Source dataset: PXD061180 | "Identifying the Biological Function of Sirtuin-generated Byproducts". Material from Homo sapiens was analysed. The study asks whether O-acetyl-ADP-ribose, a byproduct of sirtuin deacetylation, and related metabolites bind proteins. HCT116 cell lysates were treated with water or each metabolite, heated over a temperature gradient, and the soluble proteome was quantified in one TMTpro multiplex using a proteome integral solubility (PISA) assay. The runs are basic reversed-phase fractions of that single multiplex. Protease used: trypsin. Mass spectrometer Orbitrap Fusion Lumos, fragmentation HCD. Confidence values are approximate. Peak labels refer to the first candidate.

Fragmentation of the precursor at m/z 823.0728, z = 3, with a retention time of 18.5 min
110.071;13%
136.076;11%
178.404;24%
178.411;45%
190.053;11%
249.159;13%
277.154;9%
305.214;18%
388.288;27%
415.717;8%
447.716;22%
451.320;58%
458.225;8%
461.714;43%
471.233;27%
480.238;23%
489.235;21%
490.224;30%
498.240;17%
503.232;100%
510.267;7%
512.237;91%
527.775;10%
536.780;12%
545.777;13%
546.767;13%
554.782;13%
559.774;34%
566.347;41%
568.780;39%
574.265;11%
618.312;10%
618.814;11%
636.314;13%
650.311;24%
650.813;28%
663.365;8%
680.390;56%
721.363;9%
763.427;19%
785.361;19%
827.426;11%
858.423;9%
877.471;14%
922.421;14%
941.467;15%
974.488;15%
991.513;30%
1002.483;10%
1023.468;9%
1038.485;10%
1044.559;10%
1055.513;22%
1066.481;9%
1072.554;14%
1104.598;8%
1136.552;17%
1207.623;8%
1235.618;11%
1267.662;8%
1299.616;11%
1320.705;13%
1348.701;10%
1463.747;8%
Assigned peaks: y1 +K[TMTpro] at 451.320 | y2 +D at 566.347 | y3 +N at 680.390 | y4 +M[Oxidation] at 827.426 | y5 +N at 941.467 | y5^2+ at 471.233 | y6 +N at 1055.513 | b1 +[Acetyl]-M[Oxidation] at 190.053 | b4 +DIR at 574.265 | b6 +PN at 785.361 | b7 +H at 922.421 | b7^2+ at 461.714 | b8 +T at 1023.468 | b8^2+ at 512.237 | b9 +I at 1136.552 | b9^2+ at 568.780 | b10 +Y at 1299.616 | b10^2+ at 650.311 | y3-17 at 663.365 | y4-64 at 763.427 | y5-64 at 877.471 | y6-64 at 991.513 | y6-17 at 1038.485 | y7-64 at 1104.598 | y8-64 at 1267.662 | b4-64 at 510.267 | b6-64 at 721.363 | b7-64 at 858.423 | b8-18^2+ at 503.232 | b9-64 at 1072.554 | b9-18^2+ at 559.774 | b10-64 at 1235.618 | b11-64 at 1348.701 | int IY-28 at 249.159 | int IY at 277.154 | H immonium at 110.071 | Y immonium at 136.076 | whole tag at 305.214 | b10^2+ isotope at 650.813
Putative IDs:
1. [Acetyl]-M[Oxidation]DIRPNHTIYINNM[Oxidation]NDK[TMTpro] [0.99]
Modified residues: acetylation on the N-terminus, oxidation on M1, oxidation on M14 and a TMTpro tag on K17; Molecular formula: C98[13C]7H168N28[15N]2O34S2; Precursor mass error: +0.4 ppm; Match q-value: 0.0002